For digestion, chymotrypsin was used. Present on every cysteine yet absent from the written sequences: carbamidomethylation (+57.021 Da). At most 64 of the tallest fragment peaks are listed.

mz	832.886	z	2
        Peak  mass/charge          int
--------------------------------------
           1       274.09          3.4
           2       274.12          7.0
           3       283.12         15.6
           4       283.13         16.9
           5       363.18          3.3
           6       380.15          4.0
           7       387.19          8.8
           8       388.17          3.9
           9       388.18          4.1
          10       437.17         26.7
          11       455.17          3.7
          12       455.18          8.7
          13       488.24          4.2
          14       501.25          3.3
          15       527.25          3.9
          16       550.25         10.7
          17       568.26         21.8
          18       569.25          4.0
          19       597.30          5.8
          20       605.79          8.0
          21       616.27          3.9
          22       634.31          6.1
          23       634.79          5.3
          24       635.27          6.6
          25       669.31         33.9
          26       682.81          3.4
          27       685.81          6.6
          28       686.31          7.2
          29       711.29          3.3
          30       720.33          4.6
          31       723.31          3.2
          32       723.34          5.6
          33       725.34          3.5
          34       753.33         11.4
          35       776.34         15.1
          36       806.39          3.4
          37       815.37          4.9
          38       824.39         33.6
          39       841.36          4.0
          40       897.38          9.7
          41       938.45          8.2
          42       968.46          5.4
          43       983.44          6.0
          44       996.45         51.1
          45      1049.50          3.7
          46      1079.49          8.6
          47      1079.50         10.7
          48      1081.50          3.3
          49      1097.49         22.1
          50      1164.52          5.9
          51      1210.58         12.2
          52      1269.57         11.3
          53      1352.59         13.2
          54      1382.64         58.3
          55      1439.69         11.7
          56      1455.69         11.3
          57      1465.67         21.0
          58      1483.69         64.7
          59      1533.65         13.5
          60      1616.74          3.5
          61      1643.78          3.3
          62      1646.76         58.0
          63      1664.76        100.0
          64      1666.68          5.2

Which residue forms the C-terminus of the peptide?
That is tyrosine (Y).

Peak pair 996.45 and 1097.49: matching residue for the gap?
A gap of 101.04 fits threonine (T), residue mass 101.05.

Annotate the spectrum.
283.13 = y2 | 455.18 = y4 | 568.26 = y5 | 669.31 = y6 | 1049.50 = y10 | 1164.52 = y11 | 776.34 = y15^2 | 274.12 = b2 | 388.17 = b4 | 501.25 = b5 | 616.27 = b6 | 753.33 = b7 | 897.38 = b9 | 996.45 = b10 | 1097.49 = b11 | 1210.58 = b12 | 605.79 = b12^2 | 634.31 = b13^2 | 1382.64 = b14 | 1483.69 = b15 | 380.15 = y3-H2O | 437.17 = y4-H2O | 550.25 = y5-H2O | 1533.65 = y15-H2O | 1079.50 = b11-H2O | 682.81 = b14-H2O^2 | 1465.67 = b15-H2O | 725.34 = a7 | 968.46 = a10 | 1455.69 = a15 | 1664.76 = parent | 387.19 = int. TLGD

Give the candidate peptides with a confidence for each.
LCGGIDHSGVTLGDTY 0.99

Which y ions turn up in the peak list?
y2, y4, y5, y6, y10, y11 and y15.